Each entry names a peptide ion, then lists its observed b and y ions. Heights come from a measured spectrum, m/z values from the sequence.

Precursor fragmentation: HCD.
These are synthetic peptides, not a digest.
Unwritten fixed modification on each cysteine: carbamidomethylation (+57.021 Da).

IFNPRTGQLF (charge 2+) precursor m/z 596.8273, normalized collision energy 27
166.086:0.17 "y1"
261.160:0.43 "b2"
279.170:0.15 "y2"
375.203:0.15 "b3"
409.730:0.02 "y7(2+)"
457.746:0.12 "b8(2+)"
466.751:0.05 "y8(2+)"
514.288:0.07 "b9(2+)"
540.285:0.06 "y9(2+)"
565.298:0.01 "y5"
628.357:0.03 "b5"
721.399:0.03 "y6"
729.404:0.01 "b6"
786.426:0.02 "b7"
818.452:0.82 "y7"
914.484:0.44 "b8"
932.495:1.00 "y8"
1027.568:0.15 "b9"
1079.563:0.23 "y9"

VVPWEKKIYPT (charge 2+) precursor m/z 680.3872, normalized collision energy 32
199.144:0.08 "b2"
217.118:0.45 "y2"
380.182:0.08 "y3"
482.276:0.01 "b4"
532.792:0.09 "y8(2+)"
581.319:1.00 "y9(2+)"
621.361:0.04 "y5"
630.853:0.03 "y10(2+)"
749.456:0.06 "y6"
867.509:0.01 "b7"
878.498:0.11 "y7"
980.593:0.02 "b8"
1064.578:0.07 "y8"
1143.656:0.04 "b9"
1161.630:0.12 "y9"

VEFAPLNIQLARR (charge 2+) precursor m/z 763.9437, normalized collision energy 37
175.119:0.34 "y1"
229.118:1.00 "b2"
331.220:0.01 "y2"
376.187:0.36 "b3"
378.746:0.01 "y6(2+)"
402.257:0.03 "y3"
435.767:0.04 "y7(2+)"
447.224:0.06 "b4"
492.309:0.02 "y8(2+)"
515.341:0.02 "y4"
540.835:0.53 "y9(2+)"
544.277:0.02 "b5"
576.354:0.18 "y10(2+)"
643.400:0.06 "y5"
649.888:0.40 "y11(2+)"
657.361:0.01 "b6"
714.410:0.17 "y12(2+)"
756.484:0.04 "y6"
771.404:0.01 "b7"
870.527:0.06 "y7"
884.488:0.01 "b8"
983.611:0.04 "y8"
1080.664:0.26 "y9"
1125.630:0.02 "b10"
1151.701:0.05 "y10"
1298.769:0.03 "y11"
1352.769:0.04 "b12"

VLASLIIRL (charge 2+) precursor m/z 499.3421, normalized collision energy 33
132.102:0.01 "y1"
213.160:0.31 "b2"
284.197:0.04 "b3"
288.203:0.04 "y2"
371.229:0.01 "b4"
401.287:0.09 "y3"
514.371:0.18 "y4"
627.455:0.11 "y5"
714.487:0.35 "y6"
785.524:1.00 "y7"
898.608:0.13 "y8"

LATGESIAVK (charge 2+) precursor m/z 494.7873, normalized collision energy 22
147.113:0.05 "y1"
185.128:0.60 "b2"
246.181:0.02 "y2"
286.176:0.10 "b3"
317.218:0.03 "y3"
343.198:0.01 "b4"
352.203:0.01 "y7(2+)"
402.727:0.35 "y8(2+)"
430.302:0.01 "y4"
438.245:0.03 "y9(2+)"
472.240:0.01 "b5"
517.334:0.06 "y5"
559.272:0.01 "b6"
646.377:0.06 "y6"
672.356:0.01 "b7"
703.398:0.24 "y7"
743.393:0.01 "b8"
804.446:1.00 "y8"
842.462:0.02 "b9"
875.483:0.18 "y9"

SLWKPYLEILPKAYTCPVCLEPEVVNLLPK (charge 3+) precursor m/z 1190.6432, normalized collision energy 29
147.113:0.06 "y1"
201.123:0.20 "b2"
244.166:1.00 "y2"
357.250:0.23 "y3"
387.203:0.57 "b3"
388.211:0.15 "b6(2+)"
515.298:0.15 "b4"
569.329:0.08 "y10(2+)"
584.377:0.09 "y5"
683.445:0.12 "y6"
770.450:0.12 "b13(2+)"
775.414:0.05 "b6"
803.947:0.11 "y14(2+)"
883.963:0.09 "y15(2+)"
888.498:0.16 "b7"
982.521:0.10 "b16(2+)"
1008.609:0.66 "y9"
1017.540:0.10 "b8"
1080.582:0.07 "b18(2+)"
1115.584:0.06 "y19(2+)"
1130.625:0.15 "b9"
1137.651:0.23 "y10"
1160.597:0.07 "b19(2+)"
1164.110:0.28 "y20(2+)"
1220.653:0.10 "y21(2+)"
1243.708:0.47 "b10"
1250.735:0.17 "y11"
1281.660:0.21 "b21(2+)"
1410.766:0.26 "y12"
1528.316:0.38 "y26(2+)"
1606.887:0.34 "y14"
1766.918:0.09 "y15"

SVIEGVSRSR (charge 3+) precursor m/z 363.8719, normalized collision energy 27
175.119:0.05 "y1"
187.108:0.07 "b2"
253.146:0.01 "y4(2+)"
262.151:0.01 "y2"
300.192:0.01 "b3"
302.680:0.01 "y5(2+)"
331.191:0.17 "y6(2+)"
395.712:0.24 "y7(2+)"
452.254:1.00 "y8(2+)"
501.788:0.03 "y9(2+)"
505.284:0.01 "y4"
604.353:0.01 "y5"
661.374:0.02 "y6"
790.417:0.01 "y7"

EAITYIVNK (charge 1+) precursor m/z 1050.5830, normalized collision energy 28
147.113:0.07 "y1"
201.087:0.08 "b2"
261.156:0.25 "y2"
314.171:0.13 "b3"
360.224:0.47 "y3"
415.219:0.26 "b4"
473.308:0.46 "y4"
578.282:1.00 "b5"
636.372:0.31 "y5"
691.366:0.68 "b6"
737.419:0.29 "y6"
790.435:0.27 "b7"
850.503:0.11 "y7"

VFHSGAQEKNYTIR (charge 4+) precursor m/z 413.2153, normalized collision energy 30
175.119:0.25 "y1"
288.203:0.40 "y2"
384.203:0.12 "b3"
389.251:0.42 "y3"
397.730:0.12 "y6(2+)"
422.886:0.04 "y11(3+)"
462.251:0.10 "y7(2+)"
468.572:0.58 "y12(3+)"
517.595:1.00 "y13(3+)"
526.280:0.08 "y8(2+)"
528.257:0.09 "b5"
549.770:0.08 "b10(2+)"
552.314:0.32 "y4"
561.799:0.15 "y9(2+)"
590.309:0.15 "y10(2+)"
599.294:0.10 "b6"
631.302:0.06 "b11(2+)"
633.826:0.81 "y11(2+)"
666.357:0.42 "y5"
727.352:0.05 "b7"
794.452:0.05 "y6"
856.395:0.04 "b8"
923.495:0.05 "y7"

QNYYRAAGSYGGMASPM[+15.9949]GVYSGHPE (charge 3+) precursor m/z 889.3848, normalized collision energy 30
243.109:0.20 "b2"
245.113:0.75 "y2"
439.194:0.09 "y4"
526.226:0.28 "y5"
545.237:1.00 "y10(2+)"
588.753:0.22 "y11(2+)"
616.278:0.10 "b11(2+)"
644.789:0.28 "b12(2+)"
689.289:0.78 "y6"
710.309:0.33 "b13(2+)"
789.344:0.20 "b15(2+)"
845.379:0.93 "y8"
867.411:0.24 "b7"
1011.464:0.11 "b9"
1089.467:0.92 "y10"
1174.528:0.27 "b10"
1176.499:0.31 "y11"
1231.549:0.20 "b11"
1288.571:0.36 "b12"